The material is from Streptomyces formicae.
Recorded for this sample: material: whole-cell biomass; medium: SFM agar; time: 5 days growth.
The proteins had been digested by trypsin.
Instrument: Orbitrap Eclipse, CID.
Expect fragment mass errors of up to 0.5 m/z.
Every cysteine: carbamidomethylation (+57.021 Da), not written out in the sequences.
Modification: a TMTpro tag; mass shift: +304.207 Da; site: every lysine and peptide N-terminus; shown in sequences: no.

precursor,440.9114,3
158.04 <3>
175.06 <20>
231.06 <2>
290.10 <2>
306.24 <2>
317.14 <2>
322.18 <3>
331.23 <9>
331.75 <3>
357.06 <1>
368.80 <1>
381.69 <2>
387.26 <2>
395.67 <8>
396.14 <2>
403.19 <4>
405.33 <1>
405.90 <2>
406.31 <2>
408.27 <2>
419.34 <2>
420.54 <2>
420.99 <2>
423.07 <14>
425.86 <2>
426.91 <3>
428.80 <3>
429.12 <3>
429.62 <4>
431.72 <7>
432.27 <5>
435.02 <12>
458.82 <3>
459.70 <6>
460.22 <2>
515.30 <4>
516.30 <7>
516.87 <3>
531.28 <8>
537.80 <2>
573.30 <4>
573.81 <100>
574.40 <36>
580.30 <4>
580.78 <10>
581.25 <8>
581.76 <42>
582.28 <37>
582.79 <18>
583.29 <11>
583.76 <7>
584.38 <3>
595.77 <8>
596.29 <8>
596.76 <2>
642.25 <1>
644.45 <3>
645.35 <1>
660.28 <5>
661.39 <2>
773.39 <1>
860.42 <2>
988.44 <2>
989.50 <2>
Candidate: RAEEQLDR - 99%
Modifications: only the fixed ones; Chemical formula: C48[13C]7H94N16[15N]2O19; Monoisotopic mass: 1319.7118 Da; Mass error: +0.4 ppm; Intensity explained: 35%; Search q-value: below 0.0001; Precursor neutral mass: 1319.712 Da
What each peak is: {"y1-NH3": 158.04, "y1": 175.06, "y2": 290.10, "y3": 403.19, "prec-H2O^3": 435.02, "b5^2": 459.70, "b2-NH3": 515.30, "b6^2": 516.30, "y4": 531.28, "b7^2": 573.81, "y5": 660.28, "y7": 860.42}